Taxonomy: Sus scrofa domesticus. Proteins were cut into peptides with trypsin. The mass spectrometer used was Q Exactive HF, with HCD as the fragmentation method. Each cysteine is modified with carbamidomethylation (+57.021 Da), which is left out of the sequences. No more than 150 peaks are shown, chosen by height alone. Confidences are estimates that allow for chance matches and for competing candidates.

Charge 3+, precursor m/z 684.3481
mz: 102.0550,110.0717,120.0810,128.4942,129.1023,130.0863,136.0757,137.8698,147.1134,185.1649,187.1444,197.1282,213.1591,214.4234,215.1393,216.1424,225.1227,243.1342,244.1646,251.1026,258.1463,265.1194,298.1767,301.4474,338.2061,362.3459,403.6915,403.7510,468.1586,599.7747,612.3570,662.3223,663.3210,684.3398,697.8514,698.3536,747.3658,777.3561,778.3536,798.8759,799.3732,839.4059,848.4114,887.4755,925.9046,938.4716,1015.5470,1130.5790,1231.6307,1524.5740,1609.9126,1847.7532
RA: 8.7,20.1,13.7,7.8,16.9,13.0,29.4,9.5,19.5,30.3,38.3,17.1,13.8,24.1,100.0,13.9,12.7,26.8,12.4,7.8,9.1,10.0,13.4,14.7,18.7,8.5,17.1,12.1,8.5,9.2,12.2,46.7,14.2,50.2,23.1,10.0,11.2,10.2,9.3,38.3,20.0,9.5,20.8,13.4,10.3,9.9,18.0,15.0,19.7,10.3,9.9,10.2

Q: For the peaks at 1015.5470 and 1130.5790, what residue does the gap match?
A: The gap comes to 115.0320. The residue that fits is aspartate (D), residue mass 115.0269.

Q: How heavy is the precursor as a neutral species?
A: 2050.022 Da, the result of (m/z minus 1.00728) times 3.

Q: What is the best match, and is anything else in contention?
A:
1) EIIVSDYTDQNLREVEK (0.99)

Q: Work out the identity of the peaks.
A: 215.1393: a2, 798.8759: y13 2+, 185.1649: IV-CO internal, 136.0757: Y immonium, 243.1342: b2, 697.8514: y11 2+, 848.4114: y14 2+, 799.3732: y13 2+ isotope, 1231.6307: y10, 147.1134: y1, 338.2061: b3-H2O, 1015.5470: y8, 129.1023: y1-H2O, 1130.5790: y9, 216.1424: a2 isotope, 213.1591: IV internal, 130.0863: y1-NH3, 225.1227: b2-H2O, 698.3536: y11 2+ isotope, 265.1194: YT internal, 839.4059: y14-H2O 2+, 258.1463: y2-H2O, 102.0550: a1

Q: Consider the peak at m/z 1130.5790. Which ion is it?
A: Peak at m/z 1130.5790, assigned y9: the last 9 residues (DQNLREVEK), charge 1+.

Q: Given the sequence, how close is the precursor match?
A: Compared with the calculated m/z (684.3479), the error amounts to +0.3 ppm.